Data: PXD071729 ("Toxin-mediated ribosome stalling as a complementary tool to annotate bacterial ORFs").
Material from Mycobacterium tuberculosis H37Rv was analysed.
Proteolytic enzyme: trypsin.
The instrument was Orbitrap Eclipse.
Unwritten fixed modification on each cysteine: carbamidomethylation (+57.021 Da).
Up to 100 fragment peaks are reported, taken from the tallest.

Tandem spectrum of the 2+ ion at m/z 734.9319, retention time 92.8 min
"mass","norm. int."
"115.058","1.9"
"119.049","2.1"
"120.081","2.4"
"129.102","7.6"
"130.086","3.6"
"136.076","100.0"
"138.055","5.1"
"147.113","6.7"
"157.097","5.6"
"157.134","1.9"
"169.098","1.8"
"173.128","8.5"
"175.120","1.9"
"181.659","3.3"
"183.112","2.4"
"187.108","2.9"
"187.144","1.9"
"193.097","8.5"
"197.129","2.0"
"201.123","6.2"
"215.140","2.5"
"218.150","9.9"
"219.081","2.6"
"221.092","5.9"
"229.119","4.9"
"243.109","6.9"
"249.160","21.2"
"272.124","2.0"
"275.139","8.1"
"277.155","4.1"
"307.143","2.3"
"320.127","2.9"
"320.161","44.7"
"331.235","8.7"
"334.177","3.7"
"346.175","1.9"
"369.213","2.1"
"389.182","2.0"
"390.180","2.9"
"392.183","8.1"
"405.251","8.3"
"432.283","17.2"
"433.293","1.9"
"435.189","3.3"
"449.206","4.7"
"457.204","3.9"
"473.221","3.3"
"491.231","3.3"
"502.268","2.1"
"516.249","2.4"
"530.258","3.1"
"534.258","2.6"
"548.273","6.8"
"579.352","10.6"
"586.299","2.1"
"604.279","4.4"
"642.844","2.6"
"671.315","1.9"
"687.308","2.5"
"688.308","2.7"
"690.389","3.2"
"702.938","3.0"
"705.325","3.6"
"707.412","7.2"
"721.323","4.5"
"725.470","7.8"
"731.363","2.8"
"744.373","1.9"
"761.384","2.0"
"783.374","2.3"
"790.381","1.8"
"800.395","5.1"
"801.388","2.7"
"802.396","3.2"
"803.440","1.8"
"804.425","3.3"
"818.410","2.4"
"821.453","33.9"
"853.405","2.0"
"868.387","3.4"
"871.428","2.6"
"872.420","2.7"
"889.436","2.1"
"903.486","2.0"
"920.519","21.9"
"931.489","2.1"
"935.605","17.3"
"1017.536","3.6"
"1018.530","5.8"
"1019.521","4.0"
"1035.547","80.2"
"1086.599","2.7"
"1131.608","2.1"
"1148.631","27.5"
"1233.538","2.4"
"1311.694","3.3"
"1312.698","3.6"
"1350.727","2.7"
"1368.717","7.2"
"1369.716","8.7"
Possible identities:
- ALTTM(+15.99)PIPVIAAVR (confidence 60%)
- other (confidence 40%)
Precursor neutral mass: 1467.849 Da
Peak annotations:
- y9, 935.605
- y7, 725.470
- prec-CH4SO^2, 702.938
- b5, 534.258
- b5-H2O, 516.249
- b4-H2O, 369.213
- a2, 157.134
- y1, 175.120
Likely co-fragmented peptide: VGYIDVNQFTLAK [z=2] - y1 147.113, b2 157.097, y2 218.150, b3 320.161, y3 331.235, y4 432.283, b5 548.273, y5 579.352, y6 707.412, b7 761.384, y7 821.453, b8 889.436, y8 920.519, y9 1035.547, y10 1148.631, y11 1311.694, y12 1368.717